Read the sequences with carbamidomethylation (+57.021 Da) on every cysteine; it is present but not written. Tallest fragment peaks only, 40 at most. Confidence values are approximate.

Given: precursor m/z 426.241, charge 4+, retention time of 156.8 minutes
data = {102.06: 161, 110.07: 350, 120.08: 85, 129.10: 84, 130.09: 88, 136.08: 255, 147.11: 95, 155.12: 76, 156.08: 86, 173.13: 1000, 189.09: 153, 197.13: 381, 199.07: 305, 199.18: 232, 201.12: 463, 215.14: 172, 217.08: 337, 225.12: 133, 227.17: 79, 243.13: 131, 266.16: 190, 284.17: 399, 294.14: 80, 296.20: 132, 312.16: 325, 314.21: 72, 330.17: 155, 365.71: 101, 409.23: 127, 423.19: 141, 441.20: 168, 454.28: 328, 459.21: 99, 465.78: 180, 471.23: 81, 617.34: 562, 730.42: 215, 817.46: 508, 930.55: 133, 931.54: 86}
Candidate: ELSELSLLSLYGIHK
Confidence: 99%
Next best: -
Mods: none | Elemental formula: C78H128N18O24 | Monoisotopic mass: 1700.9349 Da | Matched intensity: 89% | Bond coverage: 10 of 14 | Protein match: Prostatic acid phosphatase (ACP3, P15309) | Position in protein: 237-251 | Protein's organism: Homo sapiens
Fragment assignments: 102.06 -> a1 | 110.07 -> H immonium | 129.10 -> y1-18 | 130.09 -> y1-17 | 136.08 -> Y immonium | 147.11 -> y1 | 173.13 -> int(LS-28) | 189.09 -> int(SE-28) | 199.07 -> int(SE-18) | 199.18 -> int(LL-28) | 201.12 -> int(LS) | 215.14 -> a2 | 217.08 -> int(SE) | 225.12 -> b2-18 | 227.17 -> int(LL) | 243.13 -> b2 | 266.16 -> y2-18 | 284.17 -> y2 | 296.20 -> int(LSL-18) | 312.16 -> b3-18 | 314.21 -> int(LSL) | 330.17 -> b3 | 365.71 -> y6^2+ | 409.23 -> y7^2+ | 441.20 -> b4-18 | 454.28 -> y4 | 459.21 -> b4 | 465.78 -> y8^2+ | 471.23 -> int(YGIH) | 617.34 -> y5 | 730.42 -> y6 | 817.46 -> y7 | 930.55 -> y8

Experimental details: The sample was prepared from Homo sapiens. Proteolysis was carried out with trypsin. Which fragmentation method? HCD.